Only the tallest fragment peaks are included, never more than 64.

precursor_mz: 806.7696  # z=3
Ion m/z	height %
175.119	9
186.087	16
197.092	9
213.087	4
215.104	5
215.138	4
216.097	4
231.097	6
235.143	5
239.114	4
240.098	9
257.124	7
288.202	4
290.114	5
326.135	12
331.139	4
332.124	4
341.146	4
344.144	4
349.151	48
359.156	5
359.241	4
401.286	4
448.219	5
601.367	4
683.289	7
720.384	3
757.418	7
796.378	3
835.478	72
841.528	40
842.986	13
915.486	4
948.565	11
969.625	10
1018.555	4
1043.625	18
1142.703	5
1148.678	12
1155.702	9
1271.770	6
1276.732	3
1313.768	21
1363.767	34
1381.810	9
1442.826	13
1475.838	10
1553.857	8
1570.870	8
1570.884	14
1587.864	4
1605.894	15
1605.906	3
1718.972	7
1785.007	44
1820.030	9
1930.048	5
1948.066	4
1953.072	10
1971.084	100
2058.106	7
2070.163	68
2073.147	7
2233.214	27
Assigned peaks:
| m/z | ion |
|---|---|
| 175.119 | y(1) |
| 288.202 | y(2) |
| 401.286 | y(3) |
| 841.528 | y(7) |
| 969.625 | y(8) |
| 1155.702 | y(9) |
| 1313.768 | y(11) |
| 1442.826 | y(12) |
| 1570.884 | y(13) |
| 1785.007 | y(15) |
| 1971.084 | y(16) |
| 2070.163 | y(17) |
| 2233.214 | y(18) |
| 186.087 | b(2) |
| 349.151 | b(3) |
| 448.219 | b(4) |
| 1553.857 | y(13)-NH3 |
| 1953.072 | y(16)-H2O |
| 331.139 | b(3)-H2O |
| 332.124 | b(3)-NH3 |
| 215.138 | TL internal |
Candidate: NAYVWTLQEGTWKPMLVILR
ID confidence: near certain, 99%
Close rivals: -
Precursor error: -2.5 ppm
Share of listed intensity explained: 55%
Bonds covered: 13 of 19
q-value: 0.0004
Protein: Actin-related protein 2/3 complex subunit (NEMVEDRAFT_v1g236117, A7SZA7)
Species: Nematostella vectensis
Residues whose order the peaks leave open: N1-A2, T6-L7, G10-T11, P14-V17

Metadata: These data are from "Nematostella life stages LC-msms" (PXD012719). The sample material stems from Nematostella vectensis. The peptides come from proteins digested with trypsin. Note that the instrument was Q Exactive. Multiply charged fragments may be listed at their singly charged m/z, since the data were charge-deconvoluted.